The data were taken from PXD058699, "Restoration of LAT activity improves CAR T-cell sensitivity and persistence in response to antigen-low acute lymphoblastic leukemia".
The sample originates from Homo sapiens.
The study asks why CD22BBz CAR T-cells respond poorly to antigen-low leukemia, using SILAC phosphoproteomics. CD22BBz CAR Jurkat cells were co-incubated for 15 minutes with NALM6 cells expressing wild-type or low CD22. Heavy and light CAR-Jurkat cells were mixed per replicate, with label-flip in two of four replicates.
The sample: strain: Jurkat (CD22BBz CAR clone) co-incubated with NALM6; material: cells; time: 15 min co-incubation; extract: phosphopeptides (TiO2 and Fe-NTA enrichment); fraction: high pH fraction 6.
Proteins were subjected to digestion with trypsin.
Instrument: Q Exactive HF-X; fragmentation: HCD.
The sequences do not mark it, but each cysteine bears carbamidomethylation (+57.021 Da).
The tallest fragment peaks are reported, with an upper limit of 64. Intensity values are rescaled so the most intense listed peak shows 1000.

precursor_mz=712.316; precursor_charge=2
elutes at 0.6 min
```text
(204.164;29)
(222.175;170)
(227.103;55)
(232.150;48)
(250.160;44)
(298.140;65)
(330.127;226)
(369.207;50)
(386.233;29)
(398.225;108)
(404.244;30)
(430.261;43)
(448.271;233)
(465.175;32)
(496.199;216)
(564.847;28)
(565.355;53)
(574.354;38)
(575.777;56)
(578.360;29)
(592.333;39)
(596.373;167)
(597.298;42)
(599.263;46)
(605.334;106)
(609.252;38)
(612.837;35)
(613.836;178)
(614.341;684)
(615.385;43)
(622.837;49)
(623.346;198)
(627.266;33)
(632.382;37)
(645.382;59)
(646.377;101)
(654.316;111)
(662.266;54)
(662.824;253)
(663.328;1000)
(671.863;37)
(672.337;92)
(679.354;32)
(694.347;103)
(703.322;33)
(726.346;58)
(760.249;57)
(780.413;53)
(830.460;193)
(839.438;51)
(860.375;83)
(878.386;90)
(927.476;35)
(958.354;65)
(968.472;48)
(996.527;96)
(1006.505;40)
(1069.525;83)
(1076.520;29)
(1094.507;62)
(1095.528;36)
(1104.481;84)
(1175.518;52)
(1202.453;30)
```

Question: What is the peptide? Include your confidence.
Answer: R(+6)S(ph)PS(ph)PSPTPEAK(+4), probability 99%

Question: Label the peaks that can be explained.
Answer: 663.328 -> precursor-H3PO4^2+ | 448.271 -> y4 | 330.127 -> b2 | 496.199 -> b4-H3PO4 | 830.460 -> y8 | 222.175 -> y2 | 646.377 -> y6 | 996.527 -> y10-H3PO4 | 878.386 -> b8-H3PO4 | 1104.481 -> b10-H3PO4 | 298.140 -> PEA internal | 958.354 -> b8-H2O | 1094.507 -> y10 | 760.249 -> b6-H2O | 227.103 -> PE internal | 1175.518 -> b11-H3PO4 | 232.150 -> b2-H3PO4 | 430.261 -> y4-H2O | 1202.453 -> b10 | 204.164 -> y2-H2O

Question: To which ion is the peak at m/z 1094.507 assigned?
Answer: The identity of the m/z 1094.507 peak is y10: the last 10 residues (PSPSPTPEAK), charge 1+.

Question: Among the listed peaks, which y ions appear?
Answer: y2, y4, y6, y8 and y10.

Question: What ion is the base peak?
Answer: At m/z 663.328 the ion is precursor-H3PO4^2+, which denotes the whole peptide after loss of phosphoric acid.

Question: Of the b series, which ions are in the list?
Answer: b2 and b10.